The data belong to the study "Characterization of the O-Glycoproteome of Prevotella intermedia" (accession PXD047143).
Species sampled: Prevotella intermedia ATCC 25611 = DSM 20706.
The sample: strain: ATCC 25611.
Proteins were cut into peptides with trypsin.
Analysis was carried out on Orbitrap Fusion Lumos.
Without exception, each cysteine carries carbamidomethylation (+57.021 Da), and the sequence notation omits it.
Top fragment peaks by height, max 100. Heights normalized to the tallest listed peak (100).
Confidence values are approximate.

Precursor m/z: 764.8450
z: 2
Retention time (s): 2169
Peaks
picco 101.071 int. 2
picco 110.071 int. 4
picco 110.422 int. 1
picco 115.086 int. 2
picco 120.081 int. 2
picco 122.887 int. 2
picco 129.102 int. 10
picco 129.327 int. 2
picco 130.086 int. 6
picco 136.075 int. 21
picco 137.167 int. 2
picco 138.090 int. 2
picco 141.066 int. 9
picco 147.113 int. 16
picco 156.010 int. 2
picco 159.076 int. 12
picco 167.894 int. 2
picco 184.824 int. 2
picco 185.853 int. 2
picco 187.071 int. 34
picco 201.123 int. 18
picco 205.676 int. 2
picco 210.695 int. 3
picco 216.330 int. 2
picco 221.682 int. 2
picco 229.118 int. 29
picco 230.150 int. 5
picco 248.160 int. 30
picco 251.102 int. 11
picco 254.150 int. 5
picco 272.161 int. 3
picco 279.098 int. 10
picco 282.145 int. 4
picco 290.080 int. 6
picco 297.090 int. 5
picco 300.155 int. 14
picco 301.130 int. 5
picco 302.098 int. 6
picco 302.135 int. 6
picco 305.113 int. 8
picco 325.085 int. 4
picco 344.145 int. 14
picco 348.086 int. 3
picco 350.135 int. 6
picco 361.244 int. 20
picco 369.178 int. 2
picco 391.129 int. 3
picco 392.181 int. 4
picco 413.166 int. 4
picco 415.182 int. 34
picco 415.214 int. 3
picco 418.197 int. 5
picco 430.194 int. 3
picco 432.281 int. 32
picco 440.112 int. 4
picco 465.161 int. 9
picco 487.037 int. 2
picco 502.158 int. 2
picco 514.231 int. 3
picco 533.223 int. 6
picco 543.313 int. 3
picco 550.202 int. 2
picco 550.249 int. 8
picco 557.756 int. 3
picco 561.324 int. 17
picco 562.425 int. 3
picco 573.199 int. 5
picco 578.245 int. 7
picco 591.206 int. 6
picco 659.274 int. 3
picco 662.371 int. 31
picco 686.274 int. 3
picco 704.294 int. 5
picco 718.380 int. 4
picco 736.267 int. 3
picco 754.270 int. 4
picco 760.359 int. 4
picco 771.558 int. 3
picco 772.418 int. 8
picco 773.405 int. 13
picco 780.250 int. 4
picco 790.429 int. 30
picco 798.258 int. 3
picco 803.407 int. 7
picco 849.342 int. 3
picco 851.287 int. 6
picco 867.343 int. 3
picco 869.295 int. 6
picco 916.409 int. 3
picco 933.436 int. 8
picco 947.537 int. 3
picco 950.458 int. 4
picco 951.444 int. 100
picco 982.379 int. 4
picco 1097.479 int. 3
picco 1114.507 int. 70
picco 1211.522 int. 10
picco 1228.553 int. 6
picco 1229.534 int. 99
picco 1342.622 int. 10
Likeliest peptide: ADIDYCQ[Deamidated]TEALTK
Certainty: tentative
Could also be: none in contention
Precursor neutral mass: 1527.675 Da
Matched peaks: 129.10 [y1-H2O], 130.09 [y1-NH3], 136.08 [immonium Y], 147.11 [y1], 159.08 [a2], 187.07 [b2], 201.12 [internal DI-CO], 229.12 [internal DI], 230.15 [y2-H2O], 248.16 [y2], 251.10 [internal DY-CO], 272.16 [a3], 279.10 [internal DY], 282.15 [b3-H2O], 290.08 [internal CQ[Deamidated]], 300.16 [b3], 302.14 [internal TEA], 344.15 [internal DID], 361.24 [y3], 391.13 [internal CQ[Deamidated]T], 392.18 [internal IDY], 415.18 [b4], 432.28 [y4], 543.31 [y5-H2O], 550.25 [a5], 557.76 [y9 2+], 561.32 [y5], 578.25 [b5], 662.37 [y6], 773.41 [y7-H2O], 933.44 [y8-H2O], 951.44 [y8], 1097.48 [y9-NH3], 1114.51 [y9], 1211.52 [y10-H2O], 1229.53 [y10], 1342.62 [y11]